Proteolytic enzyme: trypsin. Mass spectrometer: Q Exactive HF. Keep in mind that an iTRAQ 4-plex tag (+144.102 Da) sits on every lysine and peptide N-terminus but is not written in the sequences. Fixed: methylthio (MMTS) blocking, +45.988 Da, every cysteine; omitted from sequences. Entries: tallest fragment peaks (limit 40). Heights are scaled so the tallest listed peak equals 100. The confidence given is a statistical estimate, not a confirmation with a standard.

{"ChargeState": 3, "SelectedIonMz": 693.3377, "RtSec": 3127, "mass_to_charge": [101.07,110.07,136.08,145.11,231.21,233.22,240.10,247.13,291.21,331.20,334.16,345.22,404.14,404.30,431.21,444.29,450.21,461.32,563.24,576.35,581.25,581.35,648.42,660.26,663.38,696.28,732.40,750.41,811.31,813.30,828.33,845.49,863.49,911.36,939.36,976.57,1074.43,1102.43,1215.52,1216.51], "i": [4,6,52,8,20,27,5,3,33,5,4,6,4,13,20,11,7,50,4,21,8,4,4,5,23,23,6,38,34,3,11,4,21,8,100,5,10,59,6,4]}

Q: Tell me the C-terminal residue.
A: The residue is lysine (K).

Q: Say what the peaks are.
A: {"291.21": "y1 +K", "404.30": "y2 +L", "461.32": "y3 +G", "576.35": "y4 +D", "663.38": "y5 +S", "750.41": "y6 +S", "863.49": "y7 +L", "450.21": "b3 +MSS", "581.25": "b4 +M", "696.28": "b5 +D", "811.31": "b6 +D", "939.36": "b7 +Q", "1102.43": "b8 +Y", "1215.52": "b9 +L", "444.29": "y3-NH3", "732.40": "y6-H2O", "845.49": "y7-H2O", "563.24": "b4-H2O", "1074.43": "a8", "101.07": "imm Q", "136.08": "imm Y", "145.11": "cleaved tag"}

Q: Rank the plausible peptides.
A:
  MSSMDDQYLLSSDGLK: 0.99

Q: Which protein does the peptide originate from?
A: Serpin-Z1A (WZCI, Q41593, Triticum aestivum), residues 211 to 226; it is shared, with other genes numbering 2.

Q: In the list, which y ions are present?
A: y1, y2, y3, y4, y5, y6 and y7.